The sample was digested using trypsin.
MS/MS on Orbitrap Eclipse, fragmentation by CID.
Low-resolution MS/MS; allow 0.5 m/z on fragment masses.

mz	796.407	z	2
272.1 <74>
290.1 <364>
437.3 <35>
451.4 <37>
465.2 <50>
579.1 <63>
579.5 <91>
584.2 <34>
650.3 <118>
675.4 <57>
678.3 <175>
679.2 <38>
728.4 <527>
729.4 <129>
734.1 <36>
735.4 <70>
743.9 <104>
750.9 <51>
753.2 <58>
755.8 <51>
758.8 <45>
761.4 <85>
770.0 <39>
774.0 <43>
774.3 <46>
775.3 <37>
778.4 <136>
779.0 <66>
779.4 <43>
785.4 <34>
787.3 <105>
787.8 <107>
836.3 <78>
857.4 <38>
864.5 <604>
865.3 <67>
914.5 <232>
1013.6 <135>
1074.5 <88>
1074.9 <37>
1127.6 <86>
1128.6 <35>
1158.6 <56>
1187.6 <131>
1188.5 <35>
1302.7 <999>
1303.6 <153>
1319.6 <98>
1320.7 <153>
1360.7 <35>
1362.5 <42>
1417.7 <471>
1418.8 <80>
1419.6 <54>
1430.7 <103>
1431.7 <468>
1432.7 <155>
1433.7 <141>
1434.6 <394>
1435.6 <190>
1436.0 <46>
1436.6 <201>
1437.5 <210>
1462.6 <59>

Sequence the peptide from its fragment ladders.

The neutral mass of the precursor (m/z 796.407, 2+) is 1590.799 Da.

y ions in order from the C-terminus, measured from water plus a proton (19.018):
y2 290.1: +271.1 = a gap that could be D + R
y(n) 728.4: +438.3 = an unassigned stretch
y(n) 857.4: +129.0 = E
y(n) 914.5: +57.1 = G
y(n) 1013.6: +99.1 = V
y(n) 1127.6: +114.0 = N
Intact peptide (MH+) less the final y ion: 464.2 = C(+57.02) with the terminal +304.21

The b ladder begins at 1.007 (a proton) and is read from the N-terminus:
b1 465.2: +464.2 = C(+57.02) with the terminal +304.21
b2 579.5: +114.3 = N
b3 678.3: +98.8 = V
b4 735.4: +57.1 = G
b5 864.5: +129.1 = E
b7 1074.5: +210.0 = a gap that could be L/I + P
b8 1187.6: +113.1 = L/I
b9 1302.7: +115.1 = D
b10 1417.7: +115.0 = D
Delta mass, final b ion to full peptide (MH+ minus water): 156.1 = R

Reading, N- to C-terminus: (tmtpro)-C(cam)NVGE[210.0 Da]LDDR (unresolved stretches are given as masses). Any L could be I.

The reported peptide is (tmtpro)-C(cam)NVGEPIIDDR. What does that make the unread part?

210.0 Da is PI, whose residues add up to 210.137.
Its calculated mass is 1590.800 Da, and the precursor gives 1590.799.

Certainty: 99%
Fragment annotation: y2-H2O 272.1; y2 290.1; a1 437.3; b1 465.2; b2 579.5; a3 650.3; b3 678.3; b3 13C 679.2; y6 728.4; y6 13C 729.4; b4 735.4; precursor-H2O++ 787.3; a5 836.3; y7 857.4; b5 864.5; b5 13C 865.3; y8 914.5; y9 1013.6; b7 1074.5; y10 1127.6; y10 13C 1128.6; b8 1187.6; b8 13C 1188.5; b9 1302.7; b9 13C 1303.6; b10 1417.7; b10 13C 1418.8